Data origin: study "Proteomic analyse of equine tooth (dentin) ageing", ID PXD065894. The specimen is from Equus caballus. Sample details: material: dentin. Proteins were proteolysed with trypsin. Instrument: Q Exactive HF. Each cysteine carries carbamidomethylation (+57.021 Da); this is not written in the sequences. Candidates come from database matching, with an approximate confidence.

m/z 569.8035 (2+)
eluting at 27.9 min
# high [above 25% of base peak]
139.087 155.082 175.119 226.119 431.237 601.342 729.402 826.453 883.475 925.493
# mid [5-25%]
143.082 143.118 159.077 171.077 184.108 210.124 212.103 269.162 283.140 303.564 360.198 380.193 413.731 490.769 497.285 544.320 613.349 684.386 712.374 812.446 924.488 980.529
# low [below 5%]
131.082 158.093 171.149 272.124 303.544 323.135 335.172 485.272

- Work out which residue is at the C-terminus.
  R (arginine).

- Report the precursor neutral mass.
  M = (m/z − 1.00728) × 2 = 1137.592 Da.

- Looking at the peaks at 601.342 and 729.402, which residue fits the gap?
  With a residue mass of 128.059, glutamine (Q) matches the gap of 128.060.

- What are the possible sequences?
  GTPGPQGIAGQR
Reliability: secure
Lower-ranked matches: -

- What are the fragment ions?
  175.12 y1; 360.20 y3; 431.24 y4; 544.32 y5; 601.34 y6; 729.40 y7; 826.45 y8; 413.73 y8^2; 883.48 y9; 980.53 y10; 490.77 y10^2; 159.08 b2; 158.09 y1-NH3; 712.37 y7-NH3; 131.08 a2; 155.08 int PG; 226.12 int PQ; 283.14 int GPQ; 380.19 int PGPQ

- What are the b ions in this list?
  b2.

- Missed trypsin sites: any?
  Count: 0.